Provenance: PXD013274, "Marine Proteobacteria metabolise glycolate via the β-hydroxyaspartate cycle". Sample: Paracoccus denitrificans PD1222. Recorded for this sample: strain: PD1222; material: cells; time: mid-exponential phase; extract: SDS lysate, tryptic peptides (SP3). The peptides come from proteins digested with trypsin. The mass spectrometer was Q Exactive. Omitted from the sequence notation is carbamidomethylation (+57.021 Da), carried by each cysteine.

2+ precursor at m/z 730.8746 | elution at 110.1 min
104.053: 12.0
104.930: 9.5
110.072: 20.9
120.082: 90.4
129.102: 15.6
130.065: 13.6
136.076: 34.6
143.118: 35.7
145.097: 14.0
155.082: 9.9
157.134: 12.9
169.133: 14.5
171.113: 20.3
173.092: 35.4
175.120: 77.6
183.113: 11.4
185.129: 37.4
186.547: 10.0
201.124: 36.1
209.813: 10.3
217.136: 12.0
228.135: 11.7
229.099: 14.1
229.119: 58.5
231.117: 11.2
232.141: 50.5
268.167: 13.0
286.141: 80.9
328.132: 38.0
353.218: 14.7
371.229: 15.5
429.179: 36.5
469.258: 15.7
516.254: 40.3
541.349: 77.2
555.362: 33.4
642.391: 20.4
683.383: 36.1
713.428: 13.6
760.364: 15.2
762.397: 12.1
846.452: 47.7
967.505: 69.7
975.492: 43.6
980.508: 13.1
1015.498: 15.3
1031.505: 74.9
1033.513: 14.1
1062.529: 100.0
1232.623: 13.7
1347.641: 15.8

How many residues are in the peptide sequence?
Its length is 12 residues.

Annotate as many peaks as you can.
y1 +R 175.12
y3 +FF 469.26
y5 +TI 683.38
y6 +Y 846.45
y7 +E 975.49
y8 +S 1062.53
y10 +GL 1232.62
b2 +ID 229.12
b3 +G 286.14
a2 201.12
internal GL-CO 143.12
internal GL 171.11
F immonium 120.08
Y immonium 136.08

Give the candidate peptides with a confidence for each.
IDGLSEYTIFFR [0.99]

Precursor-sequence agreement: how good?
Expected m/z 730.8746; deviation -0.1 ppm.